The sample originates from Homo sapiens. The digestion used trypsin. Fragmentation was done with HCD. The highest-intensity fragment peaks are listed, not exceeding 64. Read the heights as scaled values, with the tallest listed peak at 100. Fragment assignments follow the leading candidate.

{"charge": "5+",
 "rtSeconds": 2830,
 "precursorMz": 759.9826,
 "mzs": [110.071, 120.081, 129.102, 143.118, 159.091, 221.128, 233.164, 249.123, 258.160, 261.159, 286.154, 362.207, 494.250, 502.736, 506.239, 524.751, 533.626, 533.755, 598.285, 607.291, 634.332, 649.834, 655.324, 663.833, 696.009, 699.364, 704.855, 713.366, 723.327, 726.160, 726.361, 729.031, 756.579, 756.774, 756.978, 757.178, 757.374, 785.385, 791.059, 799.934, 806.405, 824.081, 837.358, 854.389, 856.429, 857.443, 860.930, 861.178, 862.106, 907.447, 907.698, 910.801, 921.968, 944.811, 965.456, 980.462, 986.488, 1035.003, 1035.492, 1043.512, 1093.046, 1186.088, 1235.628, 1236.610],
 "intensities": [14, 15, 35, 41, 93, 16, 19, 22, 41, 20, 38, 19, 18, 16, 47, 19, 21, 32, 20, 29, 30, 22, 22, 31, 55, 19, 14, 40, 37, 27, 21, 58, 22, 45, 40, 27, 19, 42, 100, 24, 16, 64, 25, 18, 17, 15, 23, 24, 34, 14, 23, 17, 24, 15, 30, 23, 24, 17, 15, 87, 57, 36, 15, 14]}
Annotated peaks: 506.239 y5, 634.332 y6 +K, 980.462 y9 +SMQ, 799.934 y14²⁺, 533.626 y14³⁺, 857.443 y15²⁺ +D, 921.968 y16²⁺ +E, 986.488 y17²⁺ +E, 1043.512 y18²⁺ +N, 696.009 y18³⁺, 1093.046 y19²⁺ +V, 729.031 y19³⁺, 1186.088 y20²⁺ +W, 791.059 y20³⁺, 1235.628 y21²⁺ +V, 824.081 y21³⁺, 910.801 y23³⁺ +FL, 494.250 b4, 837.358 b7 +NDN, 965.456 b8 +K, 533.755 b9²⁺ +T, 607.291 b10²⁺ +F, 663.833 b11²⁺ +L, 713.366 b12²⁺ +V, 806.405 b13²⁺ +W, 129.102 y1-H2O, 1035.003 y18-NH3²⁺, 524.751 b9-H2O²⁺, 598.285 b10-H2O²⁺, 655.324 b11-NH3²⁺, 704.855 b12-NH3²⁺, 143.118 a2, 756.579 precursor-NH3⁵⁺, 221.128 internal TF-CO, 233.164 internal FL-CO, 249.123 internal TF, 258.160 internal VW-CO, 261.159 internal FL, 286.154 internal VW, 362.207 internal TFL, 110.071 immonium H, 120.081 immonium F, 159.091 immonium W, 756.774 precursor-NH3⁵⁺ isotope, 756.978 precursor-NH3⁵⁺ 2nd isotope, 757.178 precursor-NH3⁵⁺ 3rd isotope
Best candidate: GIWHNDNKTFLVWVNEEDHLRVISMQKGGNMK
Est. probability: 99%
Formula: C168H259N49O48S2; Matched intensity: 79%; Bonds covered: 16 of 31; Source protein: Creatine kinase B-type (CKB, P12277); Position in protein: 216-247; Taxon: Homo sapiens; Observed mass: 3794.877 Da